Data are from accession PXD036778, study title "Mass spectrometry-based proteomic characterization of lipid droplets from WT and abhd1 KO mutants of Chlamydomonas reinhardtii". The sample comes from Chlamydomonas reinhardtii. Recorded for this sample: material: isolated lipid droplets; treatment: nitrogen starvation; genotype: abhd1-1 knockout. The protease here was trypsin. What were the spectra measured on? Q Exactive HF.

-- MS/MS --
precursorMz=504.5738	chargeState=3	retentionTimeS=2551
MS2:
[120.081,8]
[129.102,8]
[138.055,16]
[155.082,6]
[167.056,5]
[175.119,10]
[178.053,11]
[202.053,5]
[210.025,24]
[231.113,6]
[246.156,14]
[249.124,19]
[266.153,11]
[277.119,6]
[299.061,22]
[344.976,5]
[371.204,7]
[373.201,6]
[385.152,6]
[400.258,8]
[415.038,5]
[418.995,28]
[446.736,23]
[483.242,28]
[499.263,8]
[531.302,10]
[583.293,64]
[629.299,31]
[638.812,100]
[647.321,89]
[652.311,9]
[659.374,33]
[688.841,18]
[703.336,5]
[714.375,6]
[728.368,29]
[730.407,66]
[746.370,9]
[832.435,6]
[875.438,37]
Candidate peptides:
#1 AM[Oxidation]QC[Carbamidomethyl]LFVDREAR 99%
Modified residues: oxidation on M2 and carbamidomethylation on C4; Monoisotopic mass: 1510.7021 Da; Precursor error: -1.7 ppm; Explained intensity: 58%; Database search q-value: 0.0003; Source protein: Phospholipid/glycerol acyltransferase domain-containing protein (CHLRE_17g707300v5, A0A2K3CPD5); Location: 170-181; Observed mass: 1510.700 Da
What each peak is: imm F = 120.081; b2-CH4SO = 155.082; y1 = 175.119; y2 = 246.156; y4^2 = 266.153; int VDR = 371.204; y6^2 = 373.201; y7^2 = 446.736; prec-CH4SO^3 = 483.242; y4 = 531.302; y9^2 = 583.293; y5-NH3 = 629.299; y10-NH3^2 = 638.812; y10^2 = 647.321; y6-NH3 = 728.368; y7-NH3 = 875.438